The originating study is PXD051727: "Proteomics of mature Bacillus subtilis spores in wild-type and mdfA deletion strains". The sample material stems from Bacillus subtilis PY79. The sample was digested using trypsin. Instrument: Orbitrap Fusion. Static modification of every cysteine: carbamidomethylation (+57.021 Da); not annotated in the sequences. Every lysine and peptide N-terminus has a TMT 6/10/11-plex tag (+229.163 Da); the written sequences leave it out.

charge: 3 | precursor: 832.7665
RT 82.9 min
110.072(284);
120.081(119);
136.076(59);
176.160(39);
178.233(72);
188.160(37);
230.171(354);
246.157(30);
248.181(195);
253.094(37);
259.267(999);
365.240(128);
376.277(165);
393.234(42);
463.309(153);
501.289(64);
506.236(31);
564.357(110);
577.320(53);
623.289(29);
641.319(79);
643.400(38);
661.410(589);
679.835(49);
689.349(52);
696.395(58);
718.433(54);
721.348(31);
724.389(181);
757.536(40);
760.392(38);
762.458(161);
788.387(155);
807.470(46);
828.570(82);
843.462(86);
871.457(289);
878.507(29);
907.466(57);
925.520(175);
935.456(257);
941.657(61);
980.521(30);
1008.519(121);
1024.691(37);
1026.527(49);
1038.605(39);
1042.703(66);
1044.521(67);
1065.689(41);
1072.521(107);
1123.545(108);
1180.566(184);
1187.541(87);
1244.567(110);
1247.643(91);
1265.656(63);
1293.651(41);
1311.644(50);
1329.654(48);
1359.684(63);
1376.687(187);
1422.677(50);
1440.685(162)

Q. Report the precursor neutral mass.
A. 2495.278 Da = 3 × (m/z − 1.00728).

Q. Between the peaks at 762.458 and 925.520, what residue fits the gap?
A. Peak-to-peak difference 163.062; matches tyrosine (Y), residue mass 163.063.

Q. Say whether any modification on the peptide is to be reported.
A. Yes, as follows: oxidation on M2.

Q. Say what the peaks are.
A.
- y_1+ +K, 376.277
- y_2+ +S, 463.309
- y_3+ +T, 564.357
- y_4+ +P, 661.410
- y_5+ +T, 762.458
- y_6+ +Y, 925.520
- y_7+ +I, 1038.605
- b_1+ +Y, 393.234
- b_3+ +M(ox)T, 641.319
- b_4+ +F, 788.387
- b_5+ +F, 935.456
- b_6+ +H, 1072.521
- b_7+ +D, 1187.541
- b_8+ +G, 1244.567
- y_4-H2O+, 643.400
- b_3-CH4SO+, 577.320
- b_4-CH4SO+, 724.389
- b_5-CH4SO+, 871.457
- b_6-CH4SO+, 1008.519
- b_7-CH4SO+, 1123.545
- b_8-CH4SO+, 1180.566
- b_9-CH4SO+, 1293.651
- b_10-H2O+, 1440.685
- a_1+, 365.240
- a_4+, 760.392
- a_5+, 907.466
- a_6+, 1044.521
- internal-HD, 253.094
- immonium H, 110.072
- immonium F, 120.081
- immonium Y, 136.076
- intact tag, 230.171

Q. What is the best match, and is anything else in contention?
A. YM(ox)TFFHDGLTIYTPTSK
Match confidence: 99%